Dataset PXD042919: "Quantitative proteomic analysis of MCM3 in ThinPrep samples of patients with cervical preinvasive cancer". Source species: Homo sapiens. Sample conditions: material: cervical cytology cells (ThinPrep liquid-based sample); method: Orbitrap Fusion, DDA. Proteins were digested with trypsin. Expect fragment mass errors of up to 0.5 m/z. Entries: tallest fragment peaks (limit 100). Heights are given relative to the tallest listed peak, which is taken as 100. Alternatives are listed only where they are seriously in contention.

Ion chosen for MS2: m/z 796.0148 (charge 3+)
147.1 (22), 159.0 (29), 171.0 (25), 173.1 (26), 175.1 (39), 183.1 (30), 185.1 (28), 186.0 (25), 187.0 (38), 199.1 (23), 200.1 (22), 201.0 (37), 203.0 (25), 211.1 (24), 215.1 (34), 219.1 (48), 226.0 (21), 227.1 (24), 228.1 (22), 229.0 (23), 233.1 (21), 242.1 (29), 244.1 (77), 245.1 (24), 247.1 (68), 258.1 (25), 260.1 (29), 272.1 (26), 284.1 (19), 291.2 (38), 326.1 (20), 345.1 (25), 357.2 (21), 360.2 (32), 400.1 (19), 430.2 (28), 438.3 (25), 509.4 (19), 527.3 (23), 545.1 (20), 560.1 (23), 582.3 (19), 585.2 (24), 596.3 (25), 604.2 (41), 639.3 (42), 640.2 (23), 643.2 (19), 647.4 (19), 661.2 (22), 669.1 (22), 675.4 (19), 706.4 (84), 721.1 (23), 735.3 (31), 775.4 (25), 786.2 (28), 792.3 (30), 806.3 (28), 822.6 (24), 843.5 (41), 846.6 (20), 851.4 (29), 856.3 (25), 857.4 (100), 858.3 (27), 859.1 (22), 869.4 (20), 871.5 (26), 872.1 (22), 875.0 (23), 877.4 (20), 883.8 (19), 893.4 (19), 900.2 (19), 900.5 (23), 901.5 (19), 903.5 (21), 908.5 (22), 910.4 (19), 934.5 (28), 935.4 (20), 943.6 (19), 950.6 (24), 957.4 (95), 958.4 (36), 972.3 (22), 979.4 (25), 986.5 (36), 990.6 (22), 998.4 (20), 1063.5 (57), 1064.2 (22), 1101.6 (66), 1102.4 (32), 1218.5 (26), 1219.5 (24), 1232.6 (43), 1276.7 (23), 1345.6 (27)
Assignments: {"957.4": "y11", "706.4": "b16-18(2+)", "639.3": "y7", "604.2": "b14-18(2+) or b6-17", "843.5": "y9", "291.2": "y3", "958.4": "y11 13C", "806.3": "b9", "786.2": "y8", "1218.5": "y14", "438.3": "y4", "1219.5": "y14 13C", "640.2": "y7 13C", "900.5": "y10", "229.0": "a3", "147.1": "y1", "400.1": "b4-17", "883.8": "y21(2+)", "582.3": "y6"}
Possible sequences:
1) QGAC[Carbamidomethyl]FGGAGGFGTGGFGGGFGGSFSGK (prob. 0.99)
Molecular formula: C105H144N30O33S
Monoisotopic mass: 2385.0233 Da
Share of listed intensity explained: 22%
Bonds covered: 12 of 26
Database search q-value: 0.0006
Precursor neutral mass: 2385.023 Da
Order not fixed by the main ion series: Q1-G6, G7-G9, G10-T13, G14-F16, G22-S23, S25-G26